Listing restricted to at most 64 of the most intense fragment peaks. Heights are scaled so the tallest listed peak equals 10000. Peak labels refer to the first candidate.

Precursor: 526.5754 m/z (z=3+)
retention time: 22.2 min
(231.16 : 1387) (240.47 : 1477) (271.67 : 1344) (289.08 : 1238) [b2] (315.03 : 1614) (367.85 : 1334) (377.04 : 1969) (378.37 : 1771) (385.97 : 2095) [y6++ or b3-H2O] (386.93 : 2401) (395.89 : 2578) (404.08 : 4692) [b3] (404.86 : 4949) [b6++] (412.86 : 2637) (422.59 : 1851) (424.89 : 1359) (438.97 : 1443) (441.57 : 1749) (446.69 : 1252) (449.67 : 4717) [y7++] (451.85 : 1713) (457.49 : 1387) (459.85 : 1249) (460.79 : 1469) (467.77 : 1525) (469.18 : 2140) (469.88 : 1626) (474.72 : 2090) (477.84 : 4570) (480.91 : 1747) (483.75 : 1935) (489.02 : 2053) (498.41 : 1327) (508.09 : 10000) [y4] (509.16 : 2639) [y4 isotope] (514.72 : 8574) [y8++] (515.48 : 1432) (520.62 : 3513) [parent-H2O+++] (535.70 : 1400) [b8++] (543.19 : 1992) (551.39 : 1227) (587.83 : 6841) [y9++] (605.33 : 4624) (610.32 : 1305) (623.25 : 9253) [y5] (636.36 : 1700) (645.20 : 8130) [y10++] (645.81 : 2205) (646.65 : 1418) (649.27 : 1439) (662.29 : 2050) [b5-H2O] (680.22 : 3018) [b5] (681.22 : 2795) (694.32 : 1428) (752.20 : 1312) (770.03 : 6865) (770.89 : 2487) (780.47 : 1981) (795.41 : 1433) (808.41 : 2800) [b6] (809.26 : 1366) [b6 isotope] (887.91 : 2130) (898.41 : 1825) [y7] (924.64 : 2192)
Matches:
1. C[Carbamidomethyl]KDFEKFDTMTR - 99%
Formula: C67H104N18O22S2 | Backbone bonds with an ion: 7 of 11 | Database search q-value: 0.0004 | Organism: Trichococcus patagoniensis

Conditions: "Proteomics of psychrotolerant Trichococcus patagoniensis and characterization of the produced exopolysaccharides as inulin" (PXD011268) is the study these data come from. Sample: Trichococcus patagoniensis. Enzyme: trypsin. Spectra were recorded on LTQ Orbitrap using CID fragmentation. MS2 resolution: low (0.5 m/z tolerance).